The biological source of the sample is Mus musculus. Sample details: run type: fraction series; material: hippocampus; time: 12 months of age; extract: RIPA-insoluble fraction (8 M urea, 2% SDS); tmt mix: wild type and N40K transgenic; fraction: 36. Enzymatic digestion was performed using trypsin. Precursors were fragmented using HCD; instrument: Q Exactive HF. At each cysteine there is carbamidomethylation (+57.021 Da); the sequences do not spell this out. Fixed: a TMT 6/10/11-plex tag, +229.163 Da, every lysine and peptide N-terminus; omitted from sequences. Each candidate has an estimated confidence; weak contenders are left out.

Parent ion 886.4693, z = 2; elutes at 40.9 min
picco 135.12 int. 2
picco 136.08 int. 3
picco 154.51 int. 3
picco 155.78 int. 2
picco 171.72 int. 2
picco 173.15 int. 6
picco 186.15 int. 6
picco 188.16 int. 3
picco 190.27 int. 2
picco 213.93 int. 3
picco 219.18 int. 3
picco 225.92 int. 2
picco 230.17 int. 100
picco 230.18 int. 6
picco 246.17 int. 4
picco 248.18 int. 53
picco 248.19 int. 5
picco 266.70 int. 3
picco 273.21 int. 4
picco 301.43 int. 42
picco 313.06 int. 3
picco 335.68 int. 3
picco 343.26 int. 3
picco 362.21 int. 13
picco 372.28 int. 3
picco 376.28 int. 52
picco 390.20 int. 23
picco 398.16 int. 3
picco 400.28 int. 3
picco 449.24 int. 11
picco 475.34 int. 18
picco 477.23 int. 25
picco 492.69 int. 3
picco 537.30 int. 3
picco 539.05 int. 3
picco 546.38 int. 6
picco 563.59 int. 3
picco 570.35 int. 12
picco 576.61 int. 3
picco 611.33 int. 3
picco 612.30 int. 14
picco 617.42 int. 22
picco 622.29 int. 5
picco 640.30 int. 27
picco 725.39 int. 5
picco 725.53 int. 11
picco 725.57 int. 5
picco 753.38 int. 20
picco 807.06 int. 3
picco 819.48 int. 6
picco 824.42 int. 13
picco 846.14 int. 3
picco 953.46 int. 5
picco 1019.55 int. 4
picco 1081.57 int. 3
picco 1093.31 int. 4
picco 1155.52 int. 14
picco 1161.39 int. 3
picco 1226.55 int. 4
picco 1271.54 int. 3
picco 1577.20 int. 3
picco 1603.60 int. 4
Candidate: CSYIAESDAAVK
Match confidence: confident
Calculated monoisotopic mass: 1770.9228 Da | Precursor error: +0.7 ppm | Explained intensity: 62% | Source protein: Amyloid protein-binding protein 2 (Appbp2, Q9DAX9) | Protein positions: 105-116 | Organism: Mus musculus
Peaks accounted for:
picco 135.12 int. 2 (n/a)
picco 136.08 int. 3 (Y immonium)
picco 154.51 int. 3 (n/a)
picco 155.78 int. 2 (n/a)
picco 171.72 int. 2 (n/a)
picco 173.15 int. 6 (n/a)
picco 186.15 int. 6 (n/a)
picco 188.16 int. 3 (n/a)
picco 190.27 int. 2 (n/a)
picco 213.93 int. 3 (n/a)
picco 219.18 int. 3 (n/a)
picco 225.92 int. 2 (n/a)
picco 230.17 int. 100 (cleaved tag)
picco 230.18 int. 6 (n/a)
picco 246.17 int. 4 (n/a)
picco 248.18 int. 53 (n/a)
picco 248.19 int. 5 (n/a)
picco 266.70 int. 3 (n/a)
picco 273.21 int. 4 (n/a)
picco 301.43 int. 42 (n/a)
picco 313.06 int. 3 (n/a)
picco 335.68 int. 3 (n/a)
picco 343.26 int. 3 (n/a)
picco 362.21 int. 13 (a1+)
picco 372.28 int. 3 (n/a)
picco 376.28 int. 52 (y1+)
picco 390.20 int. 23 (b1+)
picco 398.16 int. 3 (n/a)
picco 400.28 int. 3 (n/a)
picco 449.24 int. 11 (a2+)
picco 475.34 int. 18 (y2+)
picco 477.23 int. 25 (b2+)
picco 492.69 int. 3 (n/a)
picco 537.30 int. 3 (n/a)
picco 539.05 int. 3 (n/a)
picco 546.38 int. 6 (y3+)
picco 563.59 int. 3 (n/a)
picco 570.35 int. 12 (n/a)
picco 576.61 int. 3 (n/a)
picco 611.33 int. 3 (n/a)
picco 612.30 int. 14 (a3+)
picco 617.42 int. 22 (y4+)
picco 622.29 int. 5 (b3-H2O+)
picco 640.30 int. 27 (b3+)
picco 725.39 int. 5 (a4+)
picco 725.53 int. 11 (n/a)
picco 725.57 int. 5 (n/a)
picco 753.38 int. 20 (b4+)
picco 807.06 int. 3 (n/a)
picco 819.48 int. 6 (y6+)
picco 824.42 int. 13 (b5+)
picco 846.14 int. 3 (n/a)
picco 953.46 int. 5 (b6+)
picco 1019.55 int. 4 (y8+)
picco 1081.57 int. 3 (n/a)
picco 1093.31 int. 4 (n/a)
picco 1155.52 int. 14 (b8+)
picco 1161.39 int. 3 (n/a)
picco 1226.55 int. 4 (b9+)
picco 1271.54 int. 3 (n/a)
picco 1577.20 int. 3 (n/a)
picco 1603.60 int. 4 (n/a)